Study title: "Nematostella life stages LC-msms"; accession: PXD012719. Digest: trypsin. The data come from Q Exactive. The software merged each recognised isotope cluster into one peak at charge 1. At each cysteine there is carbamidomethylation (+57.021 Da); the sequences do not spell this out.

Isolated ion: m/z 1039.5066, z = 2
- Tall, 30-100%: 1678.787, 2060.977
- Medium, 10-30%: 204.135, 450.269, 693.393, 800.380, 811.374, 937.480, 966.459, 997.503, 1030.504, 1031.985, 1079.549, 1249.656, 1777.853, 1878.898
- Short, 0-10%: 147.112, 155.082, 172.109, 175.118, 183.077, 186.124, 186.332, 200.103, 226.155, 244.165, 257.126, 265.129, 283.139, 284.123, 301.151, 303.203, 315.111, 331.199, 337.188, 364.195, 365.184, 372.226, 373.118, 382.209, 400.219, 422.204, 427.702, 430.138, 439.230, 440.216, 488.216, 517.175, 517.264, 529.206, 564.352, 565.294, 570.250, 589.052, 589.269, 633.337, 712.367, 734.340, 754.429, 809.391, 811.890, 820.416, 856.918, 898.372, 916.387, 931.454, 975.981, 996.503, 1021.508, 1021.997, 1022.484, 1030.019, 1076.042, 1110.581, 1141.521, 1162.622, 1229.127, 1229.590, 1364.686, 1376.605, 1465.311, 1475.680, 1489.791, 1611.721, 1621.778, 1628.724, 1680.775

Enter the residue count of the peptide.
It has 20 residues.

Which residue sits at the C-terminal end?
Lysine, i.e. K.

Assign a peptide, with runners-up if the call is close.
{"QATVGPCDSPKPGAFDFVGK": "secure"}

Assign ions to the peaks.
- y1, 147.112
- internal GP, 155.082
- a2, 172.109
- b2-NH3, 183.077
- y2-H2O, 186.124
- b2, 200.103
- y2, 204.135
- internal PK, 226.155
- b3-H2O, 283.139
- b3-NH3, 284.123
- b3, 301.151
- y3, 303.203
- internal GPC, 315.111
- a4, 372.226
- internal PCD, 373.118
- b4-H2O, 382.209
- b4, 400.219
- internal GPCD, 430.138
- b5-H2O, 439.230
- b5-NH3, 440.216
- y4, 450.269
- internal PGAFD, 488.216
- y5, 565.294
- y6, 712.367
- y15++, 811.374
- b9-H2O, 898.372
- b9, 916.387
- y18-NH3++, 931.454
- y9, 937.480
- b19++, 966.459
- precursor-H2O++, 1030.504
- b11, 1141.521
- y11, 1162.622
- y12, 1249.656
- y13, 1364.686
- b16-NH3, 1611.721
- y15, 1621.778
- b16, 1628.724
- y16, 1678.787
- y17, 1777.853
- y18, 1878.898

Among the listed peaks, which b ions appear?
b2, b3, b4, b9, b11, b16 and b19.

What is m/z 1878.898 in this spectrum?
The ion observed at m/z 1878.898 is y18. It represents the last 18 residues (TVGPCDSPKPGAFDFVGK), charge 1+.

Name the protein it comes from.
Delta(3),Delta(2)-enoyl-CoA isomerase (NEMVEDRAFT_v1g194333, A7SWU2), residues 67 to 86.